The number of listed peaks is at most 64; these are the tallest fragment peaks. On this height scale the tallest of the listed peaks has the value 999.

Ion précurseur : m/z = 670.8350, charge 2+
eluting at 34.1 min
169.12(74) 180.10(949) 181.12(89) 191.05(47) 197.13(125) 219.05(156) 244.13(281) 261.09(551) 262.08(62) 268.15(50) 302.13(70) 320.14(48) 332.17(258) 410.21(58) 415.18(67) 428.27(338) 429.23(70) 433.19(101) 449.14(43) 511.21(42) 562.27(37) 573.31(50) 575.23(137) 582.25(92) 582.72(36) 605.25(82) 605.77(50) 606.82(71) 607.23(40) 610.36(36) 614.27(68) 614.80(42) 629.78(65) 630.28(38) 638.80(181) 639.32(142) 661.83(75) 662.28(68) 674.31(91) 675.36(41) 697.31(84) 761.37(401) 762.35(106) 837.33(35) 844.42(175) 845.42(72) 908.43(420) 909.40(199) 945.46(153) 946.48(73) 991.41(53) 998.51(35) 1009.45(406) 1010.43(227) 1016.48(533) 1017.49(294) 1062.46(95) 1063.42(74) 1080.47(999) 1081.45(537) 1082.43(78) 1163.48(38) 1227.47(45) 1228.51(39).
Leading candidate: IMSTFSVM(+15.99)PSPK
Assignment confidence: 99%
Alternative assignments: none found
Elemental formula: C59H97N13O18S2; Theoretical neutral mass: 1339.6516 Da; Mass error: +2.9 ppm; Matched intensity: 35%; Backbone bonds with an ion: 8 of 11; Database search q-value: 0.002; Neutral mass: 1339.655 Da; Order not shown by the fragments: M2-S3, P9-S10, P11-K12
Fragment assignments: 244.13 (y2); 332.17 (b3); 410.21 (y4-H2O); 415.18 (b4-H2O); 428.27 (y4); 429.23 (y4 isotope); 433.19 (b4); 562.27 (b5-H2O); 575.23 (y5); 605.25 (y11-H2O++); 614.27 (y11++); 639.32 (a6); 661.83 (p-H2O++); 674.31 (y6); 675.36 (y6 isotope); 761.37 (y7); 762.35 (y7 isotope); 908.43 (y8); 909.40 (y8 isotope); 991.41 (y9-H2O); 1009.45 (y9); 1227.47 (y11); 1228.51 (y11 isotope)

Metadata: Surface-seawater microbial communities were sampled at five major sites along a tropical Pacific transect running from iron-limited to nitrogen-limited waters, alongside nutrient-addition bioassays and fluorescence measurements. The metaproteomes, focused on Prochlorococcus nutrient-stress and photosystem proteins, were compared across the iron-to-nitrogen limitation transition. Experimental condition: organism: marine plankton community; material: filtered near-surface seawater particles. Digestion: trypsin. Acquired on Orbitrap Fusion with HCD. Fragment masses are of low resolution, good to about 0.5 m/z.